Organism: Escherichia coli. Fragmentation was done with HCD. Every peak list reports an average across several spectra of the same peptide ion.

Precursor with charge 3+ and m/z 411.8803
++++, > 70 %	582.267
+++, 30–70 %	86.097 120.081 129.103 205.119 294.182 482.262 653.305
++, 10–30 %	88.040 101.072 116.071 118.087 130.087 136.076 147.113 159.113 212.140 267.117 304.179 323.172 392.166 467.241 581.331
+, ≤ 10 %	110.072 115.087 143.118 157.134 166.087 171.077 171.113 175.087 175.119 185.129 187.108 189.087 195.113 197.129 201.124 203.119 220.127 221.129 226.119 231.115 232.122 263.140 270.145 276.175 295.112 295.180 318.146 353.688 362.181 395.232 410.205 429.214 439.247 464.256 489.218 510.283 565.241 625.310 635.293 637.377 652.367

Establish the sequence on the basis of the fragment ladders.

Precursor: m/z 411.8803; charge: 3+; neutral mass: 1232.619 Da.

From a start of water plus a proton (19.018), the y ions read from the C-terminal end:
y1 147.113: +128.095 = K
y2 294.182: +147.069 = F
y3 395.232: +101.050 = T
y4 482.262: +87.030 = S
y5 581.331: +99.069 = V
y6 652.367: +71.036 = A
Subtracting the last y ion from MH+: 581.26 = unidentified residues

Starting from a proton (1.007), the b series reads from the N-terminus:
b2 304.179: +303.172 = possibly F + R
b3 467.241: +163.062 = Y
b4 582.267: +115.026 = D
b5 653.305: +71.038 = A

Reading, N- to C-terminus: [gap 303.172]YDAVSTFK (unresolved stretches are given as masses).

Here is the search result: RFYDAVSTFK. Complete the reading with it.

RF weighs 303.170, for the gap of 303.172.
The peptide's calculated mass is 1232.619 Da.

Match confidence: 99%
Assignments: 88.04 (immonium D), 120.08 (immonium F), 129.10 (y1-H2O), 130.09 (y1-NH3), 136.08 (immonium Y), 143.12 (internal-AV-CO), 147.11 (y1), 159.11 (internal-VS-CO), 171.08 (internal-ST-H2O), 171.11 (internal-AV), 187.11 (internal-VS), 189.09 (internal-ST), 276.18 (y2-H2O), 294.18 (y2), 295.18 (y2 13C), 304.18 (b2), 395.23 (y3), 439.25 (a3), 464.26 (y4-H2O), 467.24 (b3), 482.26 (y4), 565.24 (b4-NH3), 581.33 (y5), 582.27 (b4), 625.31 (a5), 635.29 (b5-H2O), 652.37 (y6), 653.31 (b5)